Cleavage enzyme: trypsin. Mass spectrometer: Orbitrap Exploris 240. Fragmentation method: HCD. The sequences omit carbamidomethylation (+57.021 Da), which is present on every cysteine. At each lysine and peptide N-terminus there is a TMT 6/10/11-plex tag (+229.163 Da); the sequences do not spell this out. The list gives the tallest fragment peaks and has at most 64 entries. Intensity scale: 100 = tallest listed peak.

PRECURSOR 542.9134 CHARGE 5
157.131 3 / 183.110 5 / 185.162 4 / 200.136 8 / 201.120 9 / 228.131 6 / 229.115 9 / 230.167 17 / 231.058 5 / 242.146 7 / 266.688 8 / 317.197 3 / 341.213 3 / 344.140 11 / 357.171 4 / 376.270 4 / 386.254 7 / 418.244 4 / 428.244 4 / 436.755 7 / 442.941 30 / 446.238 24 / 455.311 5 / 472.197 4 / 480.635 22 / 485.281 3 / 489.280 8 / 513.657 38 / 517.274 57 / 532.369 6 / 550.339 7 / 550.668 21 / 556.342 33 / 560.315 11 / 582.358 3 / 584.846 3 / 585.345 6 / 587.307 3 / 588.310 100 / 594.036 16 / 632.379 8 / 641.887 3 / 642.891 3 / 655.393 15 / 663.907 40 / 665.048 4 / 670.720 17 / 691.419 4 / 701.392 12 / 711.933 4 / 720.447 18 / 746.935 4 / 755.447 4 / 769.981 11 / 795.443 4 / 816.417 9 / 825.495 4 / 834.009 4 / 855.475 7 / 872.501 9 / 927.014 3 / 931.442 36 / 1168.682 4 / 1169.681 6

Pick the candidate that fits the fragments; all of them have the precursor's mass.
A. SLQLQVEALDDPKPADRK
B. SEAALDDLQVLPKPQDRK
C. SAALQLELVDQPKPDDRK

Answer: B
b and y ion matches: 4 for A, 23 for B and 4 for C.

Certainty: 99%
Labelled peaks:
200.136 → int QV-CO
201.120 → int LD-CO
228.131 → int QV
229.115 → int LD
230.167 → intact tag
231.058 → int DD
242.146 → int LQ
266.688 → y2^2
317.197 → b1
341.213 → int LQV
344.140 → int LDD
357.171 → int DLQ
376.270 → y1
418.244 → a2
428.244 → y5-NH3^2
436.755 → y5^2
442.941 → y7^3
446.238 → b2
455.311 → int PK
472.197 → int DDLQ
480.635 → y8^3
489.280 → a3
513.657 → y9^3
517.274 → b3
532.369 → y2
556.342 → y10^3
560.315 → a4
588.310 → b4
594.036 → y11^3
632.379 → y12^3
655.393 → y7-NH3^2
663.907 → y7^2
670.720 → y13^3
701.392 → b5
711.933 → y8-NH3^2
720.447 → y8^2
769.981 → y9^2
795.443 → int PKPQD
816.417 → b6
825.495 → y10-NH3^2
834.009 → y10^2
855.475 → y5-NH3
872.501 → y5
931.442 → b7